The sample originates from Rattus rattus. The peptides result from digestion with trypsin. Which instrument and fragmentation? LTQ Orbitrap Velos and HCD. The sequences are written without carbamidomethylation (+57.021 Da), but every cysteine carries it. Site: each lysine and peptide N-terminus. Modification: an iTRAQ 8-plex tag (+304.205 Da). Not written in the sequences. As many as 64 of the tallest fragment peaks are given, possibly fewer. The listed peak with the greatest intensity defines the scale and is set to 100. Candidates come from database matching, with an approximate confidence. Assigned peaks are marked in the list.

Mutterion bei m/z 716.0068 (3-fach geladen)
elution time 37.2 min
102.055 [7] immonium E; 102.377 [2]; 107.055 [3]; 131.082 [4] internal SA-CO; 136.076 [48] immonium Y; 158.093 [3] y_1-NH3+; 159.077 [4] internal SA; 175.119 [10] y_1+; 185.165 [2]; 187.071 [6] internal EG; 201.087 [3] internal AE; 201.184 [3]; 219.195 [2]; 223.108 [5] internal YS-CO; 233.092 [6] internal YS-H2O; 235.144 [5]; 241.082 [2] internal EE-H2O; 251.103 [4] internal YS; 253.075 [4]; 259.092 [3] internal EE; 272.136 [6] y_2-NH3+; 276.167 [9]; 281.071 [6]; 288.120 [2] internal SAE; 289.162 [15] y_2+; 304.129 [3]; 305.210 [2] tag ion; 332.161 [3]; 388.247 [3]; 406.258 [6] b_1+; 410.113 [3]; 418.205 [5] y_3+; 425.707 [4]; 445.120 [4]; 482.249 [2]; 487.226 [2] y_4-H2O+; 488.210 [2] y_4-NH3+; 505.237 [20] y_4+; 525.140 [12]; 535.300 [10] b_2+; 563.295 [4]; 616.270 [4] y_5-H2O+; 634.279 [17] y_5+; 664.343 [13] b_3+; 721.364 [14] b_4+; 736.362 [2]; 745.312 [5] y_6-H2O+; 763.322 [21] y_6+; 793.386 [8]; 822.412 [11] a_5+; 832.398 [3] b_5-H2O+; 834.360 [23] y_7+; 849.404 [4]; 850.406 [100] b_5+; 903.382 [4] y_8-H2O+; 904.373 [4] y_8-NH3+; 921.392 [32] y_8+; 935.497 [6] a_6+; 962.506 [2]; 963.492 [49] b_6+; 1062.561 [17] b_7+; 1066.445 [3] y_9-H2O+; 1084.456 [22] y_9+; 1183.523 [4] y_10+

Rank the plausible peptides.
TEEGEIVYSAEESENR (prob. 99%)

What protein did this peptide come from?
Heterogeneous nuclear ribonucleoprotein L-like (Hnrnpll, A0ABK0M262, Rattus norvegicus), residues 28 to 43 (shared; other genes: 1).